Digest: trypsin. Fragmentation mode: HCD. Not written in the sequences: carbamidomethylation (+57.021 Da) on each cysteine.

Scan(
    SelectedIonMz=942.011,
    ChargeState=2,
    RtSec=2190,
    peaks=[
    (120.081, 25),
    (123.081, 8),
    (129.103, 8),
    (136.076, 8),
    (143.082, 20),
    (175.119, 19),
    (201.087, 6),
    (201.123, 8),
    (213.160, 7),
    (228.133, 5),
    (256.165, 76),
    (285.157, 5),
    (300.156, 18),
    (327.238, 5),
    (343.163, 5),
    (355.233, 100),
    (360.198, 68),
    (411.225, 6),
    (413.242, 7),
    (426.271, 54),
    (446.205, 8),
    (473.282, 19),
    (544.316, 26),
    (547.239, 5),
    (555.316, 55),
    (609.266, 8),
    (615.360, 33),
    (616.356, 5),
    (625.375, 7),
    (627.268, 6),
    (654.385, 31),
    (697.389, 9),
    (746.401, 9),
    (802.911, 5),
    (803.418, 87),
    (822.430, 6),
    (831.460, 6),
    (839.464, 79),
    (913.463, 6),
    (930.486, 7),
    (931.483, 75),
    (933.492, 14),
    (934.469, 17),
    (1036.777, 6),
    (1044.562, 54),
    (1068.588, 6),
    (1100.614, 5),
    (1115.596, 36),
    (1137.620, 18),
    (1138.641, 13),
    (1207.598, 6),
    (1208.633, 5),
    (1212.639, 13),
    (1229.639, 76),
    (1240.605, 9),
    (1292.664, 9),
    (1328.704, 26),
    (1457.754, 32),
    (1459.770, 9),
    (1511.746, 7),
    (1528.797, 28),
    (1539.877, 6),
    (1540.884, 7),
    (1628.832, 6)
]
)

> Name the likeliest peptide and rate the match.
{"[+43.0058]-VLVAEVNALQGMAAIGQR": 0.99}

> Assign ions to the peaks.
b3 (355.233), y8 (803.418), b8 (839.464), y12 (1229.639), b2 (256.165), y9 (931.483), y3 (360.198), b5 (555.316), y10 (1044.562), b4 (426.271), y11 (1115.596), y6 (615.360), y14 (1457.754), b6 (654.385), y15 (1528.797), y5 (544.316), y13 (1328.704), b1 (143.082), y4 (473.282), y1 (175.119), b11 (1137.620), internal VAE (300.156), parent-NH3 2+ (933.492), y7 (746.401), internal LV (213.160), internal LVAE (413.242), y15-NH3 (1511.746), b8-NH3 (822.430), internal AE (201.087), internal EVN (343.163), internal VNA (285.157), a3 (327.238)